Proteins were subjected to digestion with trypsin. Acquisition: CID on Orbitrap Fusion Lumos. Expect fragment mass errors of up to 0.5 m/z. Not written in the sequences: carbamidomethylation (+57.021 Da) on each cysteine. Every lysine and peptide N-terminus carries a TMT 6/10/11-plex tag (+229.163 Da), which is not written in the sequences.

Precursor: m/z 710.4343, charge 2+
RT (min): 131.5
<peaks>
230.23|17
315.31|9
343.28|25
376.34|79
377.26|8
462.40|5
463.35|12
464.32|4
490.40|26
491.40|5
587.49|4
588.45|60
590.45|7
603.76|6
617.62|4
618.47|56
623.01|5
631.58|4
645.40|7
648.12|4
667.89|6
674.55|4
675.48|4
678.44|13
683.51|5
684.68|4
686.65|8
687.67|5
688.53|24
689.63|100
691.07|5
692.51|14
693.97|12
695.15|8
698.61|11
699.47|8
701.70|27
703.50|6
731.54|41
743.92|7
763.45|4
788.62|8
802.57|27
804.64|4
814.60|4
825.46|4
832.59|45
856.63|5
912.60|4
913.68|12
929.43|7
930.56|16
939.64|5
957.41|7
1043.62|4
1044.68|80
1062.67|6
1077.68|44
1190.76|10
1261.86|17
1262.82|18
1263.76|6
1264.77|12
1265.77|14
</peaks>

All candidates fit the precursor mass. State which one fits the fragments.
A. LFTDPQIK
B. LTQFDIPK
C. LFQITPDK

Choice C (LFQITPDK). Matched ions (b and y): 7 for A, 5 for B and 13 for C.

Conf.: near certain
Peak assignments:
mz,ion
315.31,a1
343.28,b1
376.34,y1
377.26,y1 isotope
462.40,a2
490.40,b2
491.40,y2
588.45,y3
590.45,a3
618.47,b3
689.63,y4
701.70,precursor-H2O(2+)
703.50,a4
731.54,b4
802.57,y5
804.64,a5
814.60,b5-H2O
832.59,b5
913.68,y6-NH3
930.56,y6
1044.68,b7
1077.68,y7